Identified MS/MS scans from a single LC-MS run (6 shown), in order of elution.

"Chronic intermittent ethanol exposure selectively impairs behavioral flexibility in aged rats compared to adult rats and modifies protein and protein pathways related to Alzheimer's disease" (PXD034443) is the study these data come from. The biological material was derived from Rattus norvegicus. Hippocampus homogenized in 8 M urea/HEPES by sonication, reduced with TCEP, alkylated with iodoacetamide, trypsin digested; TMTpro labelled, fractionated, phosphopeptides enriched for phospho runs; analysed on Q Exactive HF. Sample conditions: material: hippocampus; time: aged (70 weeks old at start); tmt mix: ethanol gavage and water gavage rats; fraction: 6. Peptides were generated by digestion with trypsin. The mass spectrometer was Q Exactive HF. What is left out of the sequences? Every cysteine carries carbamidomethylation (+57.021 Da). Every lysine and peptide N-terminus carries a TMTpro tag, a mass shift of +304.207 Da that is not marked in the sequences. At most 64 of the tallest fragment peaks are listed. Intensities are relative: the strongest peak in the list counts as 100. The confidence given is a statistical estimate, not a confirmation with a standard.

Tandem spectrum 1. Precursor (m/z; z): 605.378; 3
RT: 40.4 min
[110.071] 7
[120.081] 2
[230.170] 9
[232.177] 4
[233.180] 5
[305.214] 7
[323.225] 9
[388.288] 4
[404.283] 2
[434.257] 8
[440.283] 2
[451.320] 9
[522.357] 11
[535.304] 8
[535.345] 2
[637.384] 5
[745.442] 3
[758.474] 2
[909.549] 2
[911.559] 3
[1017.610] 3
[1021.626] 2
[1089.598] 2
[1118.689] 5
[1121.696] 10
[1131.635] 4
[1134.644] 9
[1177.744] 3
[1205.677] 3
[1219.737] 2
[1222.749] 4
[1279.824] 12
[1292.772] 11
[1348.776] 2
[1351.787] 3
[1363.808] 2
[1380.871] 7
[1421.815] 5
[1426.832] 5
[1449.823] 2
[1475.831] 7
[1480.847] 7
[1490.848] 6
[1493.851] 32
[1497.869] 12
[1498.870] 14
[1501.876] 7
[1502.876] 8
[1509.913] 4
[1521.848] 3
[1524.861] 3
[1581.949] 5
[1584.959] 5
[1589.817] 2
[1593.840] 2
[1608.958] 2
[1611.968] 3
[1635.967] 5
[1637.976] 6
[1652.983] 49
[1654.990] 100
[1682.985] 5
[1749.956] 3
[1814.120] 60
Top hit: ETPLKDAK (highly likely)
Theoretical neutral mass: 1813.1131 Da
Marked peaks: whole tag = 305.214; b1 = 434.257; y1 = 451.320; y2 = 522.357; b2 = 535.304; y4++ = 535.345; y3 = 637.384; b4 = 745.442; b5 = 1177.744; y6 = 1279.824; b6 = 1292.772; b7 = 1363.808; y7 = 1380.871; parent = 1814.120

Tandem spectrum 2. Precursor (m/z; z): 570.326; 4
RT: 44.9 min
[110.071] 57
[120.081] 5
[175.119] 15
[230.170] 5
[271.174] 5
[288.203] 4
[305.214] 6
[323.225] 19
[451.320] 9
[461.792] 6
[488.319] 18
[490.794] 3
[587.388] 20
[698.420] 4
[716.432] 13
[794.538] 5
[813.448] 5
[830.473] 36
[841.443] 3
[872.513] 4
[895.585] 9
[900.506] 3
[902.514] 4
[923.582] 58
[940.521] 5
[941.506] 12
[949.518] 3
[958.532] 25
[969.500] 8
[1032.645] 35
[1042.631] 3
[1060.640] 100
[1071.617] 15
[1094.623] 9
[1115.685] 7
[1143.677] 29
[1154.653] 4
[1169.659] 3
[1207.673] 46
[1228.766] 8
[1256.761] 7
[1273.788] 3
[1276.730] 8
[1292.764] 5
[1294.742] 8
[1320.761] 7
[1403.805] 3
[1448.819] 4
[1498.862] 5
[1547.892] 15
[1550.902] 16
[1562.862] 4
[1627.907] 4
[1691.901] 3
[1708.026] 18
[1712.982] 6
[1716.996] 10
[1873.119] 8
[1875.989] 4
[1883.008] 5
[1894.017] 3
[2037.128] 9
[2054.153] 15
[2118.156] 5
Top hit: GKEHM[+15.9949]IQNEVSILR (almost certain)
Theoretical neutral mass: 2277.2760 Da
Marked peaks: imm. H = 110.071; y1 = 175.119; y2-NH3 = 271.174; y2 = 288.203; whole tag = 305.214; y4 = 488.319; y5 = 587.388; y6-H2O = 698.420; y6 = 716.432; b2 = 794.538; y7-NH3 = 813.448; y7 = 830.473; a3 = 895.585; b3 = 923.582; y8-H2O = 940.521; y8-NH3 = 941.506; y8 = 958.532; a4 = 1032.645; b4-H2O = 1042.631; b4 = 1060.640; y9 = 1071.617; b5-CH4SO = 1143.677; y10-CH4SO = 1154.653; b5 = 1207.673; b6-CH4SO = 1256.761; a6 = 1292.764; b6 = 1320.761; b7 = 1448.819; b8-CH4SO = 1498.862; b8 = 1562.862; b9-CH4SO = 1627.907; b9 = 1691.901

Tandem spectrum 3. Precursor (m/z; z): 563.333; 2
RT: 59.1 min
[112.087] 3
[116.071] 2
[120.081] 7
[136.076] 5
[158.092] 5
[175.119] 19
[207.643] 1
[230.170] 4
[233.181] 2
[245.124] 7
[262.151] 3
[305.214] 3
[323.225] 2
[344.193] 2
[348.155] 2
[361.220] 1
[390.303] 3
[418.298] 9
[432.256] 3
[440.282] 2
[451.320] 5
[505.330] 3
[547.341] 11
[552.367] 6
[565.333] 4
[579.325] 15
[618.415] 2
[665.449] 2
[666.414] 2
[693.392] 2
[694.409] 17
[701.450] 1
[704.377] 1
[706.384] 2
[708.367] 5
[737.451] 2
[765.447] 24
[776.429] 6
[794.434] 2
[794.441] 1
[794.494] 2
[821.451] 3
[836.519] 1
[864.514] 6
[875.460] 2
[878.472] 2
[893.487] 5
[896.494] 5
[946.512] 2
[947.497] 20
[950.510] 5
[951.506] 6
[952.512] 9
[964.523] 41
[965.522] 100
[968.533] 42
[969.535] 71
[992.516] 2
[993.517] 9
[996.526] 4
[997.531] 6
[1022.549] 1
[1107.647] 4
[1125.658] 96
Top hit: LEFAVSR (almost certain)
Theoretical neutral mass: 1124.6514 Da
Marked peaks: imm. R-NH3 = 112.087; imm. F = 120.081; y1-NH3 = 158.092; y1 = 175.119; y2-NH3 = 245.124; y2 = 262.151; whole tag = 305.214; y3-NH3 = 344.193; int(EFA) = 348.155; y3 = 361.220; a1 = 390.303; b1 = 418.298; y4 = 432.256; b2 = 547.341; y5 = 579.325; a3 = 666.414; b3 = 694.409; y6 = 708.367; a4 = 737.451; b4 = 765.447; a5 = 836.519; b5 = 864.514; parent = 1125.658

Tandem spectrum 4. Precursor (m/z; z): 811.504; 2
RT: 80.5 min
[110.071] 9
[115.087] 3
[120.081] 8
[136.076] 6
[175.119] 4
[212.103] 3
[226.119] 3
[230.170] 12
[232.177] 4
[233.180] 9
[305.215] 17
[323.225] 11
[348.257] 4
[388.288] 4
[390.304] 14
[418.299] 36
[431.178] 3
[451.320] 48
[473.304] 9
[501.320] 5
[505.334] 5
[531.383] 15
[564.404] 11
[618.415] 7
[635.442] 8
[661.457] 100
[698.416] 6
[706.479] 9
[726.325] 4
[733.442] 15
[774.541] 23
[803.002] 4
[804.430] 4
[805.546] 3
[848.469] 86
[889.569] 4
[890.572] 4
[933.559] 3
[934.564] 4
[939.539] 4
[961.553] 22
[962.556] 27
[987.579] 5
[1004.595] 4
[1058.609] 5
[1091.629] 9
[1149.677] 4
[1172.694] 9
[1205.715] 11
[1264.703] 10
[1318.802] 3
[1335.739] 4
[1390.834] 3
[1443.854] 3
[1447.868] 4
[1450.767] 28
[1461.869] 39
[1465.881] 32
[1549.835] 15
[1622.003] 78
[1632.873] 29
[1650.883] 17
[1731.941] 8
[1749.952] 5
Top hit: ILSDDIPIK (almost certain)
Theoretical neutral mass: 1620.9948 Da
Marked peaks: whole tag = 305.215; a1 = 390.304; b1 = 418.299; int(LSDD) = 431.178; y1 = 451.320; b2 = 531.383; y2 = 564.404; b3 = 618.415; y3 = 661.457; b4 = 733.442; y4 = 774.541; b5 = 848.469; y5 = 889.569; y5 isotope = 890.572; a6 = 933.559; b6 = 961.553; y6 = 1004.595; b7 = 1058.609; y7 = 1091.629; parent = 1622.003

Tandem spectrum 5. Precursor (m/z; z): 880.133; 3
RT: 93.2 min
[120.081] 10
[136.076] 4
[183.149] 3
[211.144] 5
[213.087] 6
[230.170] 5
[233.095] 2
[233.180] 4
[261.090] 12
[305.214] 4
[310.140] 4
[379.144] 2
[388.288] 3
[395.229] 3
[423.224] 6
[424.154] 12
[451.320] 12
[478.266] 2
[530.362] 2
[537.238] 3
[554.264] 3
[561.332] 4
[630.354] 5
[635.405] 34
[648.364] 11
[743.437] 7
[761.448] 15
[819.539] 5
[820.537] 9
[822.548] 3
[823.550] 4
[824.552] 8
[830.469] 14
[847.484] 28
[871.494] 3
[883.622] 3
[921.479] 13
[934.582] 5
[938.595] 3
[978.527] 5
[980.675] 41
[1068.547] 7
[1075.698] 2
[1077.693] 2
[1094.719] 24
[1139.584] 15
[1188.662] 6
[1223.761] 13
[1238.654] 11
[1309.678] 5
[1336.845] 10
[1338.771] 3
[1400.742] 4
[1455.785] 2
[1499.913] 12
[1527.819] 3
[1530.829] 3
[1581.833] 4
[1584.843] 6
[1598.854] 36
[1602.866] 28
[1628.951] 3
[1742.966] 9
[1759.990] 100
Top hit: ANASICFAVPDPLMPDPSK (almost certain)
Theoretical neutral mass: 2637.3792 Da
Marked peaks: imm. F = 120.081; whole tag = 305.214; int(PDP) = 310.140; int(CFA) = 379.144; int(PDPL) = 423.224; y1 = 451.320; int(PDPLM) = 554.264; b3 = 561.332; b4-H2O = 630.354; y3 = 635.405; b4 = 648.364; b5-H2O = 743.437; b5 = 761.448; y5 = 847.484; b6 = 921.479; y6 = 978.527; b7 = 1068.547; b8 = 1139.584; y8 = 1188.662; b9 = 1238.654; y10 = 1400.742

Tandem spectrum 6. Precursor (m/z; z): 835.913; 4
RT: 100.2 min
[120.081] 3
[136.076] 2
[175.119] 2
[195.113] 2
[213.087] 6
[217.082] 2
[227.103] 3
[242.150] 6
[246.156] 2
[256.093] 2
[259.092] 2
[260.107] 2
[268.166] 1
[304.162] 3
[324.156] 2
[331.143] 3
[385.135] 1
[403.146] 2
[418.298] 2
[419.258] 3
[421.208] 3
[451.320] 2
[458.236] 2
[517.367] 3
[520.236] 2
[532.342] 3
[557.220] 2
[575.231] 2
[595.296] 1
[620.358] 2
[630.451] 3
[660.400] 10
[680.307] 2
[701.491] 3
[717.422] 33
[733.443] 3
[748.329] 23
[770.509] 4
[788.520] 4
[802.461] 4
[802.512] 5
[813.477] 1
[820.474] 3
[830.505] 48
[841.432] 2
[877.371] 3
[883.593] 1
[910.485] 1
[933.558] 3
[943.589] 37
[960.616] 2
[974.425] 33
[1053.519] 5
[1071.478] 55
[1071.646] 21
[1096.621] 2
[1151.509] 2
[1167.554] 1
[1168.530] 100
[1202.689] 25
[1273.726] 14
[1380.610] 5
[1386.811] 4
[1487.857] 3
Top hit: NLQGLLQMAITAGSEEPDPPPEPMSEER (almost certain)
Theoretical neutral mass: 3339.6287 Da
Marked peaks: y1 = 175.119; int(PP) = 195.113; int(PD) = 213.087; int(SE) = 217.082; int(EP) = 227.103; int(LQ) = 242.150; int(EE) = 259.092; int(QM) = 260.107; y2 = 304.162; int(PPE) = 324.156; int(QMA) = 331.143; int(GSEE) = 403.146; b1 = 419.258; int(PPPE) = 421.208; y4 = 520.236; b2 = 532.342; b3 = 660.400; b4 = 717.422; y6 = 748.329; a5 = 802.512; b5-NH3 = 813.477; b5 = 830.505; y7 = 877.371; b6 = 943.589; y8 = 974.425; y9 = 1071.478; b7 = 1071.646; y10-NH3 = 1151.509; y10 = 1168.530; b8 = 1202.689; b9 = 1273.726; y12 = 1380.610; b10 = 1386.811; b11 = 1487.857